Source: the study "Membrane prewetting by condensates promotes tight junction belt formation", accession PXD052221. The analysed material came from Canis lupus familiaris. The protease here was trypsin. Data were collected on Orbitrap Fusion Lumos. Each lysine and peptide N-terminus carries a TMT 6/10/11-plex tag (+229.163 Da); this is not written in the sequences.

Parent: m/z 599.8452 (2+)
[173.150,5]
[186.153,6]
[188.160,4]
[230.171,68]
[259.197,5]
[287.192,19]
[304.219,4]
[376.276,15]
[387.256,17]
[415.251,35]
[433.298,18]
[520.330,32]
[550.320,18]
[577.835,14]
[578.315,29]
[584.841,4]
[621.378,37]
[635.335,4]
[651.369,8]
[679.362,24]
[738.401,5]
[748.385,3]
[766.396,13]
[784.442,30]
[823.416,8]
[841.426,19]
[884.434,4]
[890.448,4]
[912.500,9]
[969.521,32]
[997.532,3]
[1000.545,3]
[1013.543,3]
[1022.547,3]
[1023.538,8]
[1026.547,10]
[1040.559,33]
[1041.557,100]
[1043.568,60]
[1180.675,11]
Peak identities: 230.171 [tag ion] | 259.197 [a1] | 287.192 [b1] | 376.276 [y1] | 387.256 [a2] | 415.251 [b2] | 433.298 [y2] | 520.330 [y3] | 550.320 [a3] | 578.315 [b3] | 621.378 [y4] | 651.369 [a4] | 679.362 [b4] | 738.401 [a5] | 748.385 [b5-H2O] | 766.396 [b5] | 784.442 [y5] | 823.416 [b6] | 912.500 [y6]
Peptide: GQYTSGK (confidence 99%)
PTMs: only the fixed ones
Calculated mass: 1197.6759 Da
Mass error: -0.1 ppm
Intensity explained: 54%
Precursor neutral mass: 1197.676 Da